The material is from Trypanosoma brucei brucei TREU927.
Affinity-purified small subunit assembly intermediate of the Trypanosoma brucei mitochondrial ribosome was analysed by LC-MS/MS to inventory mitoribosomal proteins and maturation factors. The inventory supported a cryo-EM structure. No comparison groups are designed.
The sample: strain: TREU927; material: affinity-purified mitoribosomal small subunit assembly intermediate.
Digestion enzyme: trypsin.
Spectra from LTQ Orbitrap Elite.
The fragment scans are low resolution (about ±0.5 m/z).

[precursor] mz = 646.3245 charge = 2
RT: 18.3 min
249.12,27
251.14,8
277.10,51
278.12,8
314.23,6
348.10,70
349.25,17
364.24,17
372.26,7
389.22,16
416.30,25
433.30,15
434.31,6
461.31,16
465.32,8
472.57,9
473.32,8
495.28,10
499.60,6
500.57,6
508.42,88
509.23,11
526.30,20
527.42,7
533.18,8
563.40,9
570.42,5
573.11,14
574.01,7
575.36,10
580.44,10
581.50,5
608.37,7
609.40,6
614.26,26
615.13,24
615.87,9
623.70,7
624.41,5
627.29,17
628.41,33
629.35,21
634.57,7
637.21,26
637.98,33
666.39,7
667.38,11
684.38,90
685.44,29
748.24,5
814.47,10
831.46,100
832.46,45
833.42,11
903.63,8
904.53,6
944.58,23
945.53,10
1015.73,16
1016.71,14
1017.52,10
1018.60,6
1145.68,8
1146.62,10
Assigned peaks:
| m/z | ion |
|---|---|
| 389.22 | y(3) +NQK |
| 526.30 | y(4) +H |
| 627.29 | y(5) +T |
| 314.23 | y(5)^2+ |
| 684.38 | y(6) +G |
| 831.46 | y(7) +F |
| 416.30 | y(7)^2+ |
| 944.58 | y(8) +L |
| 508.42 | y(9)^2+ +A |
| 277.10 | b(2) +FE |
| 348.10 | b(3) +A |
| 461.31 | b(4) +L |
| 608.37 | b(5) +F |
| 903.63 | b(8) +GTH |
| 1017.52 | b(9) +N |
| 1145.68 | b(10) +Q |
| 372.26 | y(3)-NH3 |
| 666.39 | y(6)-H2O |
| 667.38 | y(6)-NH3 |
| 249.12 | a(2) |
| 433.30 | a(4) |
| 637.21 | parent-H2O^2+ |
| 527.42 | y(4) iso1 |
| 685.44 | y(6) iso1 |
| 832.46 | y(7) iso1 |
| 904.53 | b(8) iso1 |
| 945.53 | y(8) iso1 |
| 1018.60 | b(9) iso1 |
ID: FEALFGTHNQK (99%)
PTMs: none; Matched intensity: 64%; Bonds covered: 9 of 10; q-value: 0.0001; Protein match: Proline dehydrogenase (Tb07.8P12.290, Q57U33); Protein positions: 455-465; Taxon: Trypanosoma brucei; Observed mass: 1290.634 Da